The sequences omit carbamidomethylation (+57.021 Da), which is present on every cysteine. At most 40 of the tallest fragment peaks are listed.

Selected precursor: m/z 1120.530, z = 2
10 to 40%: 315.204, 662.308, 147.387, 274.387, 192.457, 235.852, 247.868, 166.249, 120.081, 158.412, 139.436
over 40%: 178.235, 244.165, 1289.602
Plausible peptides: {"FLNNEGYIDENGVIDTMAPK": "low"}
Measured neutral mass: 2239.045 Da
Assigned peaks: 244.17 [y2], 315.20 [y3], 662.31 [y6], 1289.60 [y12], 120.08 [imm F]

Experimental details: Species in the dataset: Spodoptera frugiperda and Trichoplusia ni. Sample details: strain: High Five; material: cells; extract: tryptic peptides, high pH reversed-phase prefractionated; method: MaxQuant Andromeda peak list, HCD FTMS. Digestion enzyme: trypsin. Fragment m/z values are singly charged equivalents where a charge could be assigned, and as recorded otherwise.